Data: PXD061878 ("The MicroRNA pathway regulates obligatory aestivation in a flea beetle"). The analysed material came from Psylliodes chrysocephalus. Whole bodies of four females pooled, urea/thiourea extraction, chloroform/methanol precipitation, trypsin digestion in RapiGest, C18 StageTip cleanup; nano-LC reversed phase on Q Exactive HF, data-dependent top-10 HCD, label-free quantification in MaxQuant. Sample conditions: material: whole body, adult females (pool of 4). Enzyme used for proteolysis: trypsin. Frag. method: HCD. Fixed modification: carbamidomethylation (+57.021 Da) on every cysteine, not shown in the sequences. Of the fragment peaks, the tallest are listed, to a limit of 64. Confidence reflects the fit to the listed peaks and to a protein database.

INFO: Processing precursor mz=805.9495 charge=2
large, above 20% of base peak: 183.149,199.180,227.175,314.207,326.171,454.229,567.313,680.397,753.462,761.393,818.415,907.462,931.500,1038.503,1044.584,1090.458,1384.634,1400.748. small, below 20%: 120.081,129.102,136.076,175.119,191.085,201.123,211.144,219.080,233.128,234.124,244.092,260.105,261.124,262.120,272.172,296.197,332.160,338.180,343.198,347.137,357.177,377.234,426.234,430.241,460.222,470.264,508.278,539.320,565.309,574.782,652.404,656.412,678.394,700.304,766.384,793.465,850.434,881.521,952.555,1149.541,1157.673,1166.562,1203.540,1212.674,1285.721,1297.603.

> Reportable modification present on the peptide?
Modifications to report: none.

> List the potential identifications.
PIDQLLLGPAYGTPR, probability 99%

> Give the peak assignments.
* 818.415 = y8
* 931.500 = y9
* 1044.584 = y10
* 199.180 = LL-CO internal
* 454.229 = b4
* 183.149 = a2
* 567.313 = b5
* 761.393 = y7
* 326.171 = b3
* 227.175 = LL internal
* 1400.748 = y13
* 680.397 = b6
* 357.177 = IDQ internal
* 1157.673 = y11
* 211.144 = b2
* 539.320 = a5
* 244.092 = DQ internal
* 332.160 = PAY internal
* 175.119 = y1
* 652.404 = a6
* 272.172 = y2
* 470.264 = IDQL internal
* 136.076 = imm. Y
* 426.234 = a4
* 1285.721 = y12
* 430.241 = y4

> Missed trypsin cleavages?
Missed sites: 0.

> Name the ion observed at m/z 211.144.
At m/z 211.144 the ion is b2, which denotes the first 2 residues (PI), charge 1+.